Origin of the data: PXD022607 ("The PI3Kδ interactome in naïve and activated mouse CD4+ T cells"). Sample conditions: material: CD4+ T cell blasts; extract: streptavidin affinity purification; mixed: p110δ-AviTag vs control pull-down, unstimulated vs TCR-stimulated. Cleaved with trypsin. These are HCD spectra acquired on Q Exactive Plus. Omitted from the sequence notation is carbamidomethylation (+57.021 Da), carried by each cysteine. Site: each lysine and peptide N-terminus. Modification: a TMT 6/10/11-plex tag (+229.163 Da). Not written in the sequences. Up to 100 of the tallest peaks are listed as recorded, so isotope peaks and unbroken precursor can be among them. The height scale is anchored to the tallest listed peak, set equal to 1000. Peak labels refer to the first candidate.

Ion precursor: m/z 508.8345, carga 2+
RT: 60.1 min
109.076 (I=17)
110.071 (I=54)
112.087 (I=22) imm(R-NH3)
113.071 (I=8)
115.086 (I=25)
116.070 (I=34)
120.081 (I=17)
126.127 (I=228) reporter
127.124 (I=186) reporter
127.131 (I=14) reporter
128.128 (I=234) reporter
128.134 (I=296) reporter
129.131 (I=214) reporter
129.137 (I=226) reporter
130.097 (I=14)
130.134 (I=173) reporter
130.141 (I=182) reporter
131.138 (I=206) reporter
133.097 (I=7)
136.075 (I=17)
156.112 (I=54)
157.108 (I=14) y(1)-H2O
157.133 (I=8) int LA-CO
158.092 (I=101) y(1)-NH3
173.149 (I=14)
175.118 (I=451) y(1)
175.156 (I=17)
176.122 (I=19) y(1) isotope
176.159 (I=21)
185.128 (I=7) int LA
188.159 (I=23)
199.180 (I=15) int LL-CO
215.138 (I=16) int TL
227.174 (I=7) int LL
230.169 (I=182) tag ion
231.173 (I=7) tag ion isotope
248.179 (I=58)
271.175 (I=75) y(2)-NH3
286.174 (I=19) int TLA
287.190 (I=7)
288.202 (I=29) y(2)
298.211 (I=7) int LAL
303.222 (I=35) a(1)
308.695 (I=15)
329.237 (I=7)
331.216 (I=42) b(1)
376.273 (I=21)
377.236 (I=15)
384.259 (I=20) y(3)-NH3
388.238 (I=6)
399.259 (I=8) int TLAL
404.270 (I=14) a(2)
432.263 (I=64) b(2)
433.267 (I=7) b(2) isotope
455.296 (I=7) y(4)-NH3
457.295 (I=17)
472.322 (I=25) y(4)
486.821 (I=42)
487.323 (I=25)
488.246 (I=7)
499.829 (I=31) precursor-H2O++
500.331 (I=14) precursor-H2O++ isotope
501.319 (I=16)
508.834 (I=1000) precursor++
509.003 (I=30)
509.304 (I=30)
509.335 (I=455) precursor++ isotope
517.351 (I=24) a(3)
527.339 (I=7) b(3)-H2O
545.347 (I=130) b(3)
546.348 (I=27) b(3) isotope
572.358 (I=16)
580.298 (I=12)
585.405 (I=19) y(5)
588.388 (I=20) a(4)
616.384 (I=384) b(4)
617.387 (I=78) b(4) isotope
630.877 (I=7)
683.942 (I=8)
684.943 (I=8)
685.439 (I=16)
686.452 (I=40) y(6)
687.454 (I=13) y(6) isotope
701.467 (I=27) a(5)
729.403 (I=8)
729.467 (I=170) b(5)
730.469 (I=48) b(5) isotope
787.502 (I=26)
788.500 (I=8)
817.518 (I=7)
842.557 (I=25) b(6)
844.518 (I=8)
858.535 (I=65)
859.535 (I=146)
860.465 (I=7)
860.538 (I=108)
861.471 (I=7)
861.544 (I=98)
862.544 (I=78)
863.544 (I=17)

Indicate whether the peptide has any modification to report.
No, nothing to report.

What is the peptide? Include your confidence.
TTLALLR
ID confidence: 0.99
Alternatives: nothing close

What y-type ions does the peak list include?
y1, y2, y4, y5 and y6.

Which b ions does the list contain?
b1, b2, b3, b4, b5 and b6.